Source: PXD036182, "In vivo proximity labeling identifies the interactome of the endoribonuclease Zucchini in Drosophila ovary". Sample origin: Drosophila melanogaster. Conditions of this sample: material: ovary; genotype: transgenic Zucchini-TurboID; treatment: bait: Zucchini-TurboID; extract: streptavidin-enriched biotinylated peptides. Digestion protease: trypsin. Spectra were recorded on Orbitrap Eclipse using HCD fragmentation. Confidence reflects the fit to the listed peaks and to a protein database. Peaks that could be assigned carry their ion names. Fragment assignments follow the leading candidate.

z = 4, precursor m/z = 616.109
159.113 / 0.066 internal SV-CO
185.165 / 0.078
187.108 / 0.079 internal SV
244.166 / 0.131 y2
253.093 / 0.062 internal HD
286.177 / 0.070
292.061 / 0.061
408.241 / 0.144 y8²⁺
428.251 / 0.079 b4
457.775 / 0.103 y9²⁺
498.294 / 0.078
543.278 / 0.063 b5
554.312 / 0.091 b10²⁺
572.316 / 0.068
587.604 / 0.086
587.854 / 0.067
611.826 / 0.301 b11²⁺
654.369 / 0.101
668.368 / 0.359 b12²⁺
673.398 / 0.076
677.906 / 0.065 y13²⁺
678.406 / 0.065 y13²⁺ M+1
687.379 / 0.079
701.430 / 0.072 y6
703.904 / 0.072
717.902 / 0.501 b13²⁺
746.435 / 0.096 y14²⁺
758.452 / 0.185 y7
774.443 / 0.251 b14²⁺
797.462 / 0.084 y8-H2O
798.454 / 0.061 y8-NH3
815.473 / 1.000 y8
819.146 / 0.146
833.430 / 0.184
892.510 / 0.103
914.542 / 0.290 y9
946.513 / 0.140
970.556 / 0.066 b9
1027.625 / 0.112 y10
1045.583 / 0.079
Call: DAKLDKSVIHDIVLVGGSTRIPK [very strong, 99%]
Matched intensity: 74%; Cleavages seen: 12 of 22; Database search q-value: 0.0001; Protein match: Heat shock 70 kDa protein cognate 4 (Hsc70-4, P11147); Measured neutral mass: 2460.407 Da